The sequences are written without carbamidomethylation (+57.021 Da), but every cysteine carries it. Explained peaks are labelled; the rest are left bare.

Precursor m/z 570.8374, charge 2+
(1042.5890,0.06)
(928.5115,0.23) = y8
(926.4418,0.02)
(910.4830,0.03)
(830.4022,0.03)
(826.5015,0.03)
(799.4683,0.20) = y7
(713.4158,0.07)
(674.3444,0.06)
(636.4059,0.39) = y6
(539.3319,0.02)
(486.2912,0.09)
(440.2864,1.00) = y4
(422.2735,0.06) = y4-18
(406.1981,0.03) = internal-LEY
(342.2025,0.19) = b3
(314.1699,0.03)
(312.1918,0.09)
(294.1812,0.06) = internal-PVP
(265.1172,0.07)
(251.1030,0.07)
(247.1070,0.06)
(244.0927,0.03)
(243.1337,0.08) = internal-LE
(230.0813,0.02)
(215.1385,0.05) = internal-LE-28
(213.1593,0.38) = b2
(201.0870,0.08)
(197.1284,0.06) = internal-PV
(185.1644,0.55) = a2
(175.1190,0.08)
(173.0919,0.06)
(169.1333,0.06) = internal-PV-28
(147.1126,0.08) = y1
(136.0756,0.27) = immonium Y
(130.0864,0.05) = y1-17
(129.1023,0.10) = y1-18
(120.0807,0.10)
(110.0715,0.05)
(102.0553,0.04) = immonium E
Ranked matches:
1. VLEYPVPPVK (prob. 99%)
Theoretical neutral mass: 1139.6590 Da
Protein: Adenosine kinase (Adk1, Q8T3U8)
Position in protein: 326-335
Organism: Drosophila melanogaster
Observed mass: 1139.660 Da
Residues whose order the peaks leave open: V1-L2, P5-V6, P7-V9

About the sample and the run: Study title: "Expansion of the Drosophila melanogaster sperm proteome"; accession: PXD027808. The sample comes from Drosophila melanogaster. Sperm in LDS buffer with reducing agent, 1D SDS-PAGE, in-gel trypsin digestion; nano C18 EASY-spray column, 120 min acetonitrile gradient; Q Exactive, data-dependent Top 20 MS/MS. The sample: strain: w1118; material: sperm from seminal vesicles; time: 7 days old; medium: cornmeal medium. Proteins were subjected to digestion with trypsin. Measured on Q Exactive.